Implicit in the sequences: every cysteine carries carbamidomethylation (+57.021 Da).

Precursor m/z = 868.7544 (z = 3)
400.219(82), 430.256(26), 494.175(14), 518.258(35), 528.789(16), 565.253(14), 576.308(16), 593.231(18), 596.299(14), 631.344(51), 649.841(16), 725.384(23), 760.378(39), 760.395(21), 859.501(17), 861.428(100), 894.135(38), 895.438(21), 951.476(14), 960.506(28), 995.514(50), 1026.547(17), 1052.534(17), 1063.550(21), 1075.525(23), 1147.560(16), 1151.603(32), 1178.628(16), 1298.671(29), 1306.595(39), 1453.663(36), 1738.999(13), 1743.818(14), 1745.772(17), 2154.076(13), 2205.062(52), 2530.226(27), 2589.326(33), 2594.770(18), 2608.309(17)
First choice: LSAQPLDGGGVGVFCADVTEIEDVR, 99%
Modifications: only the fixed ones
Formula: C111H178N30O40S
Theoretical neutral mass: 2603.2537 Da
Precursor error: -4.7 ppm
Explained intensity: 59%
Bond coverage: 12 of 24
Protein's organism: Caulobacter vibrioides
Precursor neutral mass: 2603.241 Da
Labelled peaks:
400.219(82) "b4", 430.256(26) "n/a", 494.175(14) "n/a", 518.258(35) "y4", 528.789(16) "n/a", 565.253(14) "n/a", 576.308(16) "n/a", 593.231(18) "n/a", 596.299(14) "n/a", 631.344(51) "y5", 649.841(16) "n/a", 725.384(23) "b7", 760.378(39) "y6", 760.395(21) "n/a", 859.501(17) "n/a", 861.428(100) "y7", 894.135(38) "n/a", 895.438(21) "n/a", 951.476(14) "n/a", 960.506(28) "y8", 995.514(50) "b11", 1026.547(17) "n/a", 1052.534(17) "b12", 1063.550(21) "n/a", 1075.525(23) "y9", 1147.560(16) "n/a", 1151.603(32) "b13", 1178.628(16) "n/a", 1298.671(29) "b14", 1306.595(39) "y11", 1453.663(36) "y12", 1738.999(13) "n/a", 1743.818(14) "b18", 1745.772(17) "n/a", 2154.076(13) "n/a", 2205.062(52) "y21", 2530.226(27) "n/a", 2589.326(33) "n/a", 2594.770(18) "n/a", 2608.309(17) "n/a"

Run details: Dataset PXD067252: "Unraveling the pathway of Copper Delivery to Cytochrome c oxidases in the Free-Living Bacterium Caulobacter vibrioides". Taxon: Caulobacter vibrioides NA1000. Conditions of this sample: strain: NA1000; material: whole cells. Protease used: trypsin. Acquisition was done on timsTOF Pro.